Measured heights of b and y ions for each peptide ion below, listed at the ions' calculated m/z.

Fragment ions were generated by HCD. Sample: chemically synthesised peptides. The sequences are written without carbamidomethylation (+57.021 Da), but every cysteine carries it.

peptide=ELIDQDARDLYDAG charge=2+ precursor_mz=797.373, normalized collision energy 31
(147.076, 22%) = y2
(243.134, 100%) = b2
(262.103, 14%) = y3
(356.218, 10%) = b3
(425.167, 6%) = y4
(471.238, 7%) = b8²⁺
(471.245, 7%) = b4
(528.751, 14%) = b9²⁺
(585.293, 6%) = b10²⁺
(599.304, 2%) = b5
(714.330, 2%) = b6
(724.339, 5%) = b12²⁺
(809.379, 8%) = y7
(880.416, 24%) = y8
(941.469, 5%) = b8
(995.443, 24%) = y9
(1056.496, 23%) = b9
(1123.501, 18%) = y10
(1169.580, 28%) = b10
(1238.528, 55%) = y11
(1332.643, 15%) = b11
(1351.612, 21%) = y12
(1447.670, 8%) = b12

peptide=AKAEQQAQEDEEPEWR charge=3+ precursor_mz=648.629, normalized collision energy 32
(175.119, 9%) = y1
(200.139, 9%) = b2
(264.642, 2%) = b5²⁺
(271.176, 2%) = b3
(294.150, 26%) = y4²⁺
(328.672, 7%) = b6²⁺
(361.198, 33%) = y2
(364.190, 6%) = b7²⁺
(400.219, 5%) = b4
(428.220, 2%) = b8²⁺
(490.241, 8%) = y3
(492.741, 2%) = b9²⁺
(528.278, 7%) = b5
(550.254, 2%) = b10²⁺
(587.294, 100%) = y4
(609.257, 1%) = y9²⁺
(614.776, 1%) = b11²⁺
(656.336, 15%) = b6
(716.336, 20%) = y5
(727.373, 14%) = b7
(845.379, 17%) = y6
(855.432, 8%) = b8
(960.406, 20%) = y7
(984.474, 3%) = b9
(1089.448, 16%) = y8
(1099.501, 4%) = b10
(1217.507, 3%) = y9
(1228.544, 2%) = b11
(1288.544, 1%) = y10
(1357.587, 1%) = b12

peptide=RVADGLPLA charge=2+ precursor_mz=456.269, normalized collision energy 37
(203.139, 5%) = y2
(250.135, 1%) = b5²⁺
(256.177, 1%) = b2
(300.192, 12%) = y3
(327.214, 1%) = b3
(355.203, 1%) = b7²⁺
(442.241, 14%) = b4
(499.262, 37%) = b5
(612.346, 100%) = b6
(709.399, 1%) = b7
(822.483, 1%) = b8